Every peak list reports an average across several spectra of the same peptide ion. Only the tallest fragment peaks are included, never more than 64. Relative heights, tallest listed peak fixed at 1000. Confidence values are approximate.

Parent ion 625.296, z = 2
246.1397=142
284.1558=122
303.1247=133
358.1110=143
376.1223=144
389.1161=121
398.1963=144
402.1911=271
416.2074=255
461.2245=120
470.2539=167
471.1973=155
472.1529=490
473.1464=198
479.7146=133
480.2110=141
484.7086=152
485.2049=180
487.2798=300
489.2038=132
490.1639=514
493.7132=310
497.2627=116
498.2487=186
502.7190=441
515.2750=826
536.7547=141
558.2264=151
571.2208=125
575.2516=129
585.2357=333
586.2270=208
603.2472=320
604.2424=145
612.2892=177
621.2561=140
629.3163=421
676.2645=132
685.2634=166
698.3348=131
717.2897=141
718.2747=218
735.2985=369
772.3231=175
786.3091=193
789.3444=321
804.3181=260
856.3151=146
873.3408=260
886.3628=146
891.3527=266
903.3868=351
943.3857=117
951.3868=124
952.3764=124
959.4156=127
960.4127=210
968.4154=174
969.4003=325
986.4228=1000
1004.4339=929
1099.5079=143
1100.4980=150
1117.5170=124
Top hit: ISTNVNC[Carbamidomethyl]NTIN
Match confidence: very strong
Mods: carbamidomethylation on C7; Calculated mass: 1248.5769 Da; Explained intensity: 59%
Explained peaks: 246.14 is y_2; 284.16 is b_3-H2O; 303.12 is int(STN); 358.11 is int(C[Carbamidomethyl]NT-H2O); 376.12 is int(C[Carbamidomethyl]NT); 389.12 is int(NC[Carbamidomethyl]N); 398.20 is b_4-H2O; 402.19 is int(STNV); 416.21 is b_4; 461.22 is y_4; 487.28 is a_5; 489.20 is int(C[Carbamidomethyl]NTI); 490.16 is int(NC[Carbamidomethyl]NT); 497.26 is b_5-H2O; 498.25 is b_5-NH3; 515.28 is b_5; 603.25 is y_5-H2O; 604.24 is y_5-H2O iso1; 612.29 is b_6-NH3; 621.26 is y_5; 629.32 is b_6; 717.29 is y_6-H2O; 718.27 is y_6-NH3; 735.30 is y_6; 772.32 is b_7-NH3; 789.34 is b_7; 886.36 is b_8-NH3; 903.39 is b_8; 986.42 is b_9-H2O; 1004.43 is b_9; 1099.51 is b_10-H2O; 1100.50 is b_10-NH3; 1117.52 is b_10

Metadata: Origin (species): Zea mays. Fragment ions were generated by CID.